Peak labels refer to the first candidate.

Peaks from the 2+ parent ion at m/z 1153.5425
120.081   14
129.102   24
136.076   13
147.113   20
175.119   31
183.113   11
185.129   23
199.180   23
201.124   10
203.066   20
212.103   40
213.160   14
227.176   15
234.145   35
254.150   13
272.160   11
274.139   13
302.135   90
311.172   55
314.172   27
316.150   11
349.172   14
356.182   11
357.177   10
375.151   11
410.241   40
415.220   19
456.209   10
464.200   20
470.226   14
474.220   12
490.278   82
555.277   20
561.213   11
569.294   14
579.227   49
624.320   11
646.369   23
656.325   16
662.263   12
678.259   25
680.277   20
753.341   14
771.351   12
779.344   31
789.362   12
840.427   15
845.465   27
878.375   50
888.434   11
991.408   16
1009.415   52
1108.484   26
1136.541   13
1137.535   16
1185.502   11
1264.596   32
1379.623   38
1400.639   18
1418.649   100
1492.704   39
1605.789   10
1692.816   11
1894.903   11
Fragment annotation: y13 = 1418.649, b3 = 302.135, int. VPN = 311.172, y9 = 1009.415, y5 = 579.227, int. PN = 212.103, int. VPNV = 410.241, y2 = 234.145, y7 = 779.344, y10 = 1108.484, y1-H2O = 129.102, b6-H2O = 555.277, y6 = 680.277, b2 = 203.066, y1 = 147.113, y4 = 464.200, b4 = 415.220, y13-H2O = 1400.639, b7-H2O = 656.325, y9-H2O = 991.408, int. VL = 213.160, y3 = 349.172, a3 = 274.139, int. LGT-H2O = 254.150, b8-H2O = 771.351, b8 = 789.362, y6-H2O = 662.263, int. LGT = 272.160, b9 = 888.434, int. GTTD = 375.151, int. TDV = 316.150, int. T[-18.0106]V = 183.113, y5-H2O = 561.213, int. VT = 201.124
Call: SDVLGTTDVPNVVM[+15.9949]T[-18.0106]VTDDDSK [highly likely]
Molecular formula: C95H156N24O40S
Theoretical neutral mass: 2305.0631 Da
Matched intensity: 58%

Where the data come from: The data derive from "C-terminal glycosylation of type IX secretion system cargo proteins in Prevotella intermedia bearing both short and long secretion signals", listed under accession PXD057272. Biological source: Prevotella intermedia ATCC 25611 = DSM 20706. The sample: strain: ATCC 25611; medium: brain-heart infusion and tryptic soy broth with hemin, vitamin K and cysteine; time: 24 h growth. Enzyme used for proteolysis: trypsin. The mass spectrometer was Orbitrap Fusion Lumos.